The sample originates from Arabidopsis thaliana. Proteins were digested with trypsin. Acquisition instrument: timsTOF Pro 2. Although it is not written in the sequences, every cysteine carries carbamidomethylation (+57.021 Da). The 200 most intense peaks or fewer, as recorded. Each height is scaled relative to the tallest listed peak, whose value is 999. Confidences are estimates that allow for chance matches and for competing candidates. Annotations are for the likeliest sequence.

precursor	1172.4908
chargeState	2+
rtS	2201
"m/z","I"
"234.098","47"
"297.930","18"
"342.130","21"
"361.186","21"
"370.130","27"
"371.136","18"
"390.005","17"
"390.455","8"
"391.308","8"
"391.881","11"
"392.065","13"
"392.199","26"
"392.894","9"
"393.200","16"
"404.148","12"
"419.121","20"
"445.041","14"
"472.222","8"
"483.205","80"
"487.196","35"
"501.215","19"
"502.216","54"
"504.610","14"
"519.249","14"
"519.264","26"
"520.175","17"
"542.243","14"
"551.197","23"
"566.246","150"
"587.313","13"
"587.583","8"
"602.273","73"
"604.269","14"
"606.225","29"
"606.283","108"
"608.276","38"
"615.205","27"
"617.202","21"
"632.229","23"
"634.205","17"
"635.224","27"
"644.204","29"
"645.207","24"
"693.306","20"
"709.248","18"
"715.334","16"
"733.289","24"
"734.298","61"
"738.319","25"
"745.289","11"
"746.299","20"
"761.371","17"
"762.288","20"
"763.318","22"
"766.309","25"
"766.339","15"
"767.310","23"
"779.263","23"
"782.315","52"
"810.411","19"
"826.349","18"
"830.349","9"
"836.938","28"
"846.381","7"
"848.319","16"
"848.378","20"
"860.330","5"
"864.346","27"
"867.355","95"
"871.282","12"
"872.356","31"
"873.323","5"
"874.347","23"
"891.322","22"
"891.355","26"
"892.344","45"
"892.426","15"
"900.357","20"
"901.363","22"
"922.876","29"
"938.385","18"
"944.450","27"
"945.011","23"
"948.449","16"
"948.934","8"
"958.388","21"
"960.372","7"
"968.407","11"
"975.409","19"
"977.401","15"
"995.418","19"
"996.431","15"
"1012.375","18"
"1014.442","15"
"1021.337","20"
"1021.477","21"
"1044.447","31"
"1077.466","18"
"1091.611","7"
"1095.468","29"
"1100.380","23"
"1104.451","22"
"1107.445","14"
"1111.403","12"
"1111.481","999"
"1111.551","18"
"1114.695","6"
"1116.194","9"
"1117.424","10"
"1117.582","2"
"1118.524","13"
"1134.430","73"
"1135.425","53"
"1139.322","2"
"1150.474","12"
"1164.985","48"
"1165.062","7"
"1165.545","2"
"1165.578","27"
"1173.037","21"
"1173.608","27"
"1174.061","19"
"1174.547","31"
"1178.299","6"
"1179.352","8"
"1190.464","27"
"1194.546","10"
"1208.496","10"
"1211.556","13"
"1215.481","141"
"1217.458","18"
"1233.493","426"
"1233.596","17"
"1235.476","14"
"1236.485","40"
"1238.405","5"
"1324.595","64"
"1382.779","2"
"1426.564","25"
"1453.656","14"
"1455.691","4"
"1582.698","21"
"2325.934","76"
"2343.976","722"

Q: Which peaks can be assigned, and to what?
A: [(1111.481, "y9"), (2343.976, "parent"), (1233.493, "b10"), (1215.481, "b10-H2O"), (606.283, "y5"), (867.355, "y7"), (483.205, "b4-H2O"), (602.273, "b5"), (1134.430, "b9"), (1324.595, "y11"), (734.298, "a6"), (502.216, "y4-NH3"), (1135.425, "b9 iso1"), (370.130, "b3-H2O"), (891.355, "b7"), (766.309, "y6"), (767.310, "y6 iso1"), (1582.698, "y13"), (419.121, "internal CEE"), (762.288, "b6"), (501.215, "b4"), (1014.442, "y8"), (519.249, "y4"), (1453.656, "y12"), (873.323, "b7-H2O")]

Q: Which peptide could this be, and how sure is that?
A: EEEITCEENVPFTCSQTDR (confidence 99%)

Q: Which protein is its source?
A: Myrosinase 2 (TGG2, Q9C5C2), residues 31 to 49 (shared; other genes: 4).

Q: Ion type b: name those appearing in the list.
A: b4, b5, b6, b7, b9 and b10.